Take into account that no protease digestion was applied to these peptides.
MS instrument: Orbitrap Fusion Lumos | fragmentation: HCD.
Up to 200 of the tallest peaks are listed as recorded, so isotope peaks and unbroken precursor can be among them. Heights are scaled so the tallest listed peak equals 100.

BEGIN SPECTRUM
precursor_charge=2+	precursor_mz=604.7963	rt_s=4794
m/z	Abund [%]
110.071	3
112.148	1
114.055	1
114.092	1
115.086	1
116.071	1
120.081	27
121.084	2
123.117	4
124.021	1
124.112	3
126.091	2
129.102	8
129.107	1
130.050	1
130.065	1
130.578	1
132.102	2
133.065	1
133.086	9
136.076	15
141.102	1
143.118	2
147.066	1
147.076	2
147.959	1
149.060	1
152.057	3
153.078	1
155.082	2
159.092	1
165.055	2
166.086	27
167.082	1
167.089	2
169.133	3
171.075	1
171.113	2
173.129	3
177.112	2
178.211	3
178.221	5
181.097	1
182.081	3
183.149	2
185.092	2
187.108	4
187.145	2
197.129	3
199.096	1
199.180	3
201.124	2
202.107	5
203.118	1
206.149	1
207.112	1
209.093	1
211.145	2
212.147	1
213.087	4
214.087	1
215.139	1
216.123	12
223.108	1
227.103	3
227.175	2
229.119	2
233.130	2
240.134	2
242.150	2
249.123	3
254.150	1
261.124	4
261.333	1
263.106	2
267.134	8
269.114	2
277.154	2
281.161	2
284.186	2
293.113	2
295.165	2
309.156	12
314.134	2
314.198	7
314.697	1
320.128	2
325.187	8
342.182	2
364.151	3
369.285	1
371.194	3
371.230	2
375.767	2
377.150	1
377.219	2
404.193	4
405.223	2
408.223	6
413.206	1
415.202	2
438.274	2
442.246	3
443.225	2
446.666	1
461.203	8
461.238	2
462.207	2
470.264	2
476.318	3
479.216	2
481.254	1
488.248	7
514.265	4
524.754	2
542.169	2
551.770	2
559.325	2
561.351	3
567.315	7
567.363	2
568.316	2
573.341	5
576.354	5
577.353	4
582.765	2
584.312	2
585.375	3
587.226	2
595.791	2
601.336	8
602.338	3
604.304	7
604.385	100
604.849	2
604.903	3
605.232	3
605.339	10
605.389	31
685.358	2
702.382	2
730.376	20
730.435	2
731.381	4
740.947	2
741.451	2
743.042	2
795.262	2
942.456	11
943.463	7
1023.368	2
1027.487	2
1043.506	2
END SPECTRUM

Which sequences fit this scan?
1. YPVQIEPDTF [firm]

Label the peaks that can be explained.
F immonium 120.081
F immonium 13C 121.084
Y immonium 136.076
y(1) 166.086
y(1) 13C 167.089
a(2) 233.130
y(2)-H2O 249.123
b(2) 261.124
y(2) 267.134
int(PDT) 314.134
int(PVQ) 325.187
b(3)-H2O 342.182
y(3)-H2O 364.151
int(QIE) 371.194
int(PVQI) 438.274
y(4)-H2O 461.203
y(4)-H2O 13C 462.207
int(VQIE) 470.264
y(4) 479.216
b(4) 488.248
int(PVQIE) 567.315
int(PVQIE) 13C 568.316
a(5) 573.341
b(5)-NH3 584.312
p-H2O²⁺ 595.791
b(5) 601.336
b(5) 13C 602.338
a(6) 702.382
b(6) 730.376
b(6) 13C 731.381
b(8) 942.456
b(8) 13C 943.463
b(9) 1043.506

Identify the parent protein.
BTB/POZ domain-containing protein 3 (BTBD3, Q9Y2F9), residues 457 to 466.

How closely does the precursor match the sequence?
From the calculated m/z, 604.7953, an error of +1.6 ppm follows.

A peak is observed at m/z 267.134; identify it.
Ion: y(2). m/z: 267.134. Corresponds to the last 2 residues (TF), charge 1+.

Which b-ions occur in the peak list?
b2, b4, b5, b6, b8 and b9.